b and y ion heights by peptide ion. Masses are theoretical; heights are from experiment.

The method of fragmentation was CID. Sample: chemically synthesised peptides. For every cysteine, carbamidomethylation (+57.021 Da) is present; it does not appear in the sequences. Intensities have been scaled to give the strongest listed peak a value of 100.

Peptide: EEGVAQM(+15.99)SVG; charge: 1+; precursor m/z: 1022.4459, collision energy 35
409.175 3 y4
486.219 1 b5
537.234 9 y5
608.271 9 y6
614.278 11 b6
707.339 3 y7
761.313 19 b7
764.361 21 y8
848.345 20 b8
893.403 4 y9
947.414 100 b9

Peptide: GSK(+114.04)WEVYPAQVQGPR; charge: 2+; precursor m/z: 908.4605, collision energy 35
329.193 3 y3
387.199 3 b3
457.252 5 y4
556.320 7 y5
557.804 2 y10(2+)
573.278 5 b4
684.379 7 y6
702.321 7 b5
744.367 1 b12(2+)
755.416 3 y7
801.389 27 b6
821.405 1 b14(2+)
836.434 8 y13(2+)
852.469 100 y8
879.950 1 y14(2+)
964.452 44 b7
1015.532 62 y9
1061.505 1 b8
1114.600 21 y10
1132.542 2 b9
1243.643 18 y11
1260.601 4 b10
1359.669 4 b11
1429.722 11 y12
1487.728 3 b12

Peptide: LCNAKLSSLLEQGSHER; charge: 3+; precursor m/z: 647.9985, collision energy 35
274.122 14 b2
293.141 4 y5(2+)
294.152 1 b5(2+)
304.162 8 y2
357.170 5 y6(2+)
388.165 4 b3
421.691 5 y7(2+)
437.726 3 b8(2+)
441.220 14 y3
459.202 23 b4
478.233 16 y8(2+)
494.268 8 b9(2+)
528.253 20 y4
534.775 5 y9(2+)
550.810 9 b10(2+)
578.291 3 y10(2+)
585.274 68 y5
587.297 11 b5
615.332 13 b11(2+)
621.807 12 y11(2+)
678.349 14 y12(2+)
679.361 6 b12(2+)
700.381 8 b6
707.872 6 b13(2+)
713.333 48 y6
742.397 32 y13(2+)
777.915 17 y14(2+)
787.413 8 b7
819.917 8 b15(2+)
834.937 100 y15(2+)
842.375 54 y7
874.445 10 b8
884.438 23 b16(2+)
914.952 16 y16(2+)
955.459 16 y8
987.529 27 b9
1068.543 3 y9
1100.613 14 b10
1229.656 8 b11
1242.607 2 y11
1355.691 2 y12
1357.714 3 b12

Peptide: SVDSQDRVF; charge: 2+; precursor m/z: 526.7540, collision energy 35
166.086 19 y1
187.108 18 b2
265.155 9 y2
302.135 9 b3
332.674 1 y5(2+)
376.190 1 y6(2+)
389.167 6 b4
394.680 8 b7(2+)
421.256 16 y3
433.704 11 y7(2+)
444.215 42 b8(2+)
483.238 11 y8(2+)
517.225 95 b5
536.283 26 y4
632.252 7 b6
664.341 12 y5
751.373 23 y6
788.353 30 b7
866.400 100 y7
887.422 83 b8

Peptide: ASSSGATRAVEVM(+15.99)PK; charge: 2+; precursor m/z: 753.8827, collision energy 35
244.166 3 y2
333.140 28 b4
390.162 1 b5
395.212 2 y7(2+)
444.730 11 b10(2+)
461.199 100 b6
473.263 1 y8(2+)
509.252 3 b11(2+)
523.787 2 y9(2+)
559.305 2 y10(2+)
562.247 2 b7
587.816 4 y11(2+)
619.312 2 y5
631.332 81 y12(2+)
632.304 41 b13(2+)
674.848 3 y13(2+)
680.830 4 b14(2+)
718.348 4 b8
789.385 2 b9
888.453 2 b10
1017.496 1 b11
1046.566 47 y9
1116.564 6 b12
1117.603 5 y10
1174.625 24 y11
1263.600 13 b13
1360.653 7 b14